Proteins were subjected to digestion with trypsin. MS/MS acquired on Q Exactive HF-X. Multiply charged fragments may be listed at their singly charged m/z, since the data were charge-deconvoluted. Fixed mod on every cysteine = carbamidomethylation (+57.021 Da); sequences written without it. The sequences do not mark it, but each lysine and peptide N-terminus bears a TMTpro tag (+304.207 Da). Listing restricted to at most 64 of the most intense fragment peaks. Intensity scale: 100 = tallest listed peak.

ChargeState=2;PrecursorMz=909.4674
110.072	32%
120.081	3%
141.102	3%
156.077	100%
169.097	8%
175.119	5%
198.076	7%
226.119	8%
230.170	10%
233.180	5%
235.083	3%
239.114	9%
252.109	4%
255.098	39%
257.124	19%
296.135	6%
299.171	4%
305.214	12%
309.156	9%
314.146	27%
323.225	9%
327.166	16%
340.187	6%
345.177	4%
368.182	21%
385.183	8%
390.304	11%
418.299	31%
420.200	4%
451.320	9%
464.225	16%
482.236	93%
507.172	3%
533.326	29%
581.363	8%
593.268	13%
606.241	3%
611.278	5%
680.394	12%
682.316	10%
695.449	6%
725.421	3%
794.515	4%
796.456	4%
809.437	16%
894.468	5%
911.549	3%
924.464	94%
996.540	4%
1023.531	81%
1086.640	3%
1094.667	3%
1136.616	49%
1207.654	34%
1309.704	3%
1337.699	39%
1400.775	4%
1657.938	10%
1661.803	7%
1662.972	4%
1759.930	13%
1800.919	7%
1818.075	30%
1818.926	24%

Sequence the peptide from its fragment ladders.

Charge 2+ and m/z 909.4674 put the neutral mass of the precursor at 1816.920 Da.

Beginning at water plus a proton (19.018), read the y ions from the C-terminus:
y1 156.077: +137.059 = H
y2 257.124: +101.047 = T
y3 314.146: +57.022 = G
y4 385.183: +71.037 = A
y5 482.236: +97.053 = P
y6 611.278: +129.042 = E
y7 682.316: +71.038 = A
y9 894.468: +212.152 = a gap that could be L/I + V
End of the y ladder to MH+: 923.46 = a gap (residues unknown)

b series, N-terminal residue first, counted from a proton (1.007):
b1 418.299: +417.292 = L/I with the terminal +304.21
b2 533.326: +115.027 = D
b3 680.394: +147.068 = F
b4 809.437: +129.043 = E
b5 924.464: +115.027 = D
b6 1023.531: +99.067 = V
b7 1136.616: +113.085 = L/I
b8 1207.654: +71.038 = A

The peptide that matches is IDFEDVIAEPAGTH, with a calculated mass of 1816.917 Da. Note that the steps do not separate L from I.

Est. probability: 0.99
Annotated peaks: 156.077 -> y1; 257.124 -> y2; 314.146 -> y3; 385.183 -> y4; 482.236 -> y5; 611.278 -> y6; 682.316 -> y7; 894.468 -> y9; 418.299 -> b1; 533.326 -> b2; 680.394 -> b3; 809.437 -> b4; 924.464 -> b5; 1023.531 -> b6; 1136.616 -> b7; 1207.654 -> b8; 239.114 -> y2-H2O; 296.135 -> y3-H2O; 464.225 -> y5-H2O; 593.268 -> y6-H2O; 390.304 -> a1; 141.102 -> int(PA-CO); 169.097 -> int(PA); 226.119 -> int(PAG); 327.166 -> int(PAGT); 507.172 -> int(DFED); 110.072 -> imm(H); 120.081 -> imm(F); 305.214 -> intact tag